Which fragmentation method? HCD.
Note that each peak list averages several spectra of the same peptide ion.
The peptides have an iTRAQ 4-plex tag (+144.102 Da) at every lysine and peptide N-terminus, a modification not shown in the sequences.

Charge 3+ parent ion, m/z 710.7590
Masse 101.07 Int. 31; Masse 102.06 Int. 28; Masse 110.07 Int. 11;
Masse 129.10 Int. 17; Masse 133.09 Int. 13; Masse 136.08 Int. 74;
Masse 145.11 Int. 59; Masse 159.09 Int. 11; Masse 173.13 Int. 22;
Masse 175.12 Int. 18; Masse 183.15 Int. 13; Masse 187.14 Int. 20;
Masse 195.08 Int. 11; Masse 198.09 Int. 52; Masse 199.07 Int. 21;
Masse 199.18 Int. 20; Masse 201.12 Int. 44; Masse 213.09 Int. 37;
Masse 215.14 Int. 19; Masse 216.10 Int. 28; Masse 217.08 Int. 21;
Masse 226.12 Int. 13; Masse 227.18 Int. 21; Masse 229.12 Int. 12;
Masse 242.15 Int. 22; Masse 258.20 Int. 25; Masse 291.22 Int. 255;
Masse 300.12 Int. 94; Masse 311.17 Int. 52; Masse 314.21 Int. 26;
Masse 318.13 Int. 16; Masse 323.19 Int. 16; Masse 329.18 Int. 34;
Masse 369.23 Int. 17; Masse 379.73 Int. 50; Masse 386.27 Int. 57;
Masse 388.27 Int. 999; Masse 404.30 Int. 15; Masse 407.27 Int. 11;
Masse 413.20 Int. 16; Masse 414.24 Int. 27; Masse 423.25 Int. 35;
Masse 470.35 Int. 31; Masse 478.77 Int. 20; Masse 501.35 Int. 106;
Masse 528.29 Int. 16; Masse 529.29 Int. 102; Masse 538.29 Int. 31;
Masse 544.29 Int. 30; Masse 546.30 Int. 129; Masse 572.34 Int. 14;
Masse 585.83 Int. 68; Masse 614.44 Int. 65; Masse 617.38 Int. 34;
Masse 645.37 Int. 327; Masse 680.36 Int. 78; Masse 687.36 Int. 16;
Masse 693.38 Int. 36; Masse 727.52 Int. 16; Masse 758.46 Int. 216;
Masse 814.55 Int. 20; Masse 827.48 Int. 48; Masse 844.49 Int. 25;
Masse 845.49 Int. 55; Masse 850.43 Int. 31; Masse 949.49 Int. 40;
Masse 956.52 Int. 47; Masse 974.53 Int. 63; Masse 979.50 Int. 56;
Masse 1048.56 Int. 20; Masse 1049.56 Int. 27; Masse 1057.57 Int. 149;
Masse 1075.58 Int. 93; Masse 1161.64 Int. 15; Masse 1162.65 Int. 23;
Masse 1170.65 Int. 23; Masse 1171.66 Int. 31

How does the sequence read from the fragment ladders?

For the precursor at m/z 710.7590 in charge state 3+, the neutral mass is 2129.255 Da.

The y series is read from the C-terminus and starts from water plus a proton (19.018):
y1 291.22: +272.20 = K(+144.10)
y2 388.27: +97.05 = P
y3 501.35: +113.08 = L/I
y4 614.44: +113.09 = L/I
y5 727.52: +113.08 = L/I
y6 814.55: +87.03 = S
How far from the last y ion to MH+? 1315.71 = residues not identified by this step

b series from the N-terminal end, starting value H+ (1.007):
b 546.30: +545.29 = residues not identified by this step
b 645.37: +99.07 = V
b 758.46: +113.09 = L/I
b 845.49: +87.03 = S
b 974.53: +129.04 = E
b 1075.58: +101.05 = T

b 1075.58 plus y 814.55 differs from the neutral mass plus two protons by 241.14 = a gap (could be L/I + Q, in either order)

So far the sequence reads [gap 545.29]VLSET[gap 241.14]SLLLPK, with masses in place of the unread parts. Read L as L or I.

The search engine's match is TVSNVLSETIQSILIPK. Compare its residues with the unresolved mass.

545.29 = [+144.1021]-TVSN (calculated 545.293)
241.14 = IQ (calculated 241.143)
Its calculated mass is 2129.255 Da, and the precursor gives 2129.255.

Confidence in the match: confident, 99%
Annotated peaks: 101.07 -> immonium Q, 102.06 -> immonium E, 145.11 -> cleaved tag, 173.13 -> int(LS-CO), 187.14 -> int(TI-CO), 198.09 -> int(QS-H2O), 199.07 -> int(SE-H2O), 199.18 -> int(IL-CO), 201.12 -> int(LS), 215.14 -> int(TI), 216.10 -> int(QS), 217.08 -> int(SE), 227.18 -> int(IL), 242.15 -> int(IQ), 291.22 -> y1, 300.12 -> int(SET-H2O), 311.17 -> int(IQS-H2O), 314.21 -> int(SIL), 318.13 -> int(SET), 329.18 -> int(IQS), 388.27 -> y2, 414.24 -> int(SNVL), 501.35 -> y3, 528.29 -> b4-H2O, 546.30 -> b4, 614.44 -> y4, 617.38 -> a5, 645.37 -> b5, 727.52 -> y5, 758.46 -> b6, 814.55 -> y6, 827.48 -> b7-H2O, 845.49 -> b7, 956.52 -> b8-H2O, 974.53 -> b8, 1057.57 -> b9-H2O, 1075.58 -> b9, 1170.65 -> b10-H2O, 1171.66 -> b10-H2O isotope